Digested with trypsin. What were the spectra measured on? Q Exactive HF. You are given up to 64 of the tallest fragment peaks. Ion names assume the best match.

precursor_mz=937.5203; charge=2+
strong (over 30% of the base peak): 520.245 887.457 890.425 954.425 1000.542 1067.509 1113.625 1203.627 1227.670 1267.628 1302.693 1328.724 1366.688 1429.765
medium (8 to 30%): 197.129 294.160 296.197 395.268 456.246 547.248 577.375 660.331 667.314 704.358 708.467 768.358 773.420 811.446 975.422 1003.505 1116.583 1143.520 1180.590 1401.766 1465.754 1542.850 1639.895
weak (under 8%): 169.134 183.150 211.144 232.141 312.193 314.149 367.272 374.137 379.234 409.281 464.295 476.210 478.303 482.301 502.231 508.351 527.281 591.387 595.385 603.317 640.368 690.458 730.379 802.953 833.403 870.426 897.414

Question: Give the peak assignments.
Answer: 296.197 = internal VPV, 374.137 = internal PEM[Oxidation], 395.268 = internal VPVV, 409.281 = b4, 456.246 = y4-CH4SO, 482.301 = internal PVVVS, 502.231 = y4-H2O, 508.351 = b5, 520.245 = y4, 595.385 = internal PVVVSL, 603.317 = y5-CH4SO, 667.314 = y5, 704.358 = y6-CH4SO, 768.358 = y6, 833.403 = y7-CH4SO, 890.425 = y8-CH4SO, 897.414 = y7, 954.425 = y8, 1003.505 = y9-CH4SO, 1067.509 = y9, 1180.590 = y10, 1203.627 = y11-CH4SO, 1267.628 = y11, 1302.693 = y12-CH4SO, 1366.688 = y12, 1401.766 = y13-CH4SO, 1465.754 = y13

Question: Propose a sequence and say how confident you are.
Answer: LVPVVVSLLGETFPEM[Oxidation]K
Reliability: 0.99
Competing matches: none